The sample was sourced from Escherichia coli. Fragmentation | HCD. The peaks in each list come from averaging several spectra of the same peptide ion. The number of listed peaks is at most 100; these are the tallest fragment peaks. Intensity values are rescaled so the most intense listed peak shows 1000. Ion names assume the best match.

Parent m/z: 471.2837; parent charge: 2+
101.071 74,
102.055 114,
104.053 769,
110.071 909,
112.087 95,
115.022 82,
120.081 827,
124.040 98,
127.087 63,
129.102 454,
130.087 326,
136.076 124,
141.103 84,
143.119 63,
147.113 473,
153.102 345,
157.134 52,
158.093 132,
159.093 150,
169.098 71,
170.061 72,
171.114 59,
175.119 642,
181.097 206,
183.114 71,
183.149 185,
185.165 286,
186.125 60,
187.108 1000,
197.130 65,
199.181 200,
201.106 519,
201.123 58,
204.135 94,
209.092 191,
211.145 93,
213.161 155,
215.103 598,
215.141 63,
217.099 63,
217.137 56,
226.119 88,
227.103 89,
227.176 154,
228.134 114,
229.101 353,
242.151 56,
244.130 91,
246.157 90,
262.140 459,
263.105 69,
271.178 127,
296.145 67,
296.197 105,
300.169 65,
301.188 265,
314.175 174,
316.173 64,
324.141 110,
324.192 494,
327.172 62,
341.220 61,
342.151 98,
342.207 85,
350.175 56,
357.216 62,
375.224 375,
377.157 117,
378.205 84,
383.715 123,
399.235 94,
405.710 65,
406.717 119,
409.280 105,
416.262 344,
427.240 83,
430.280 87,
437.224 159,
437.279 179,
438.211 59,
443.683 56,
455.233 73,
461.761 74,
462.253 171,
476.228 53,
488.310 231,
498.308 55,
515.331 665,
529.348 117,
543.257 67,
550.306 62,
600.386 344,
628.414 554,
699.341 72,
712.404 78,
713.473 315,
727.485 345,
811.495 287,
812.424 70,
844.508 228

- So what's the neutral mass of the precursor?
  Subtract 1.00728 from the m/z and multiply the result by 2: 940.553 Da.

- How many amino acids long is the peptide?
  9 residues.

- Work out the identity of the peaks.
  * 175.119 = y1 +R
* 246.157 = y2 +A
* 430.280 = y4 +LA
* 529.348 = y5 +V
* 600.386 = y6 +A
* 713.473 = y7 +I
* 844.508 = y8 +M
* 229.101 = b2 +PM
* 158.093 = y1-NH3
* 300.169 = y3-NH3
* 201.106 = a2
* 104.053 = immonium M
* 112.087 = immonium R-NH3

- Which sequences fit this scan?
  PMIAVLAAR
Probability correct: 99%
Close rivals: none

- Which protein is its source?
  Octaprenyl diphosphate synthase (ispB, P0AD57), residues 49 to 57.